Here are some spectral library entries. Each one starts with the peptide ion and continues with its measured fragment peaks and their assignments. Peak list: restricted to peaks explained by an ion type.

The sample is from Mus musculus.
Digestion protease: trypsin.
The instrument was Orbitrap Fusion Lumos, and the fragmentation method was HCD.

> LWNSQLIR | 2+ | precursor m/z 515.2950
159.092 7 imm W
175.119 7 y1
272.176 23 a2
288.203 3 y2
300.171 16 b2
301.130 2 internal WN
330.141 1 internal NSQ
401.287 4 y3
414.213 2 b3
443.225 2 internal NSQL
450.241 6 y7-NH3++
458.754 1 y7++
529.346 5 y4
616.378 22 y5
712.410 3 y6-H2O
713.395 9 y6-NH3
730.420 100 y6
899.474 4 y7-NH3
916.500 19 y7
Match probability: 95%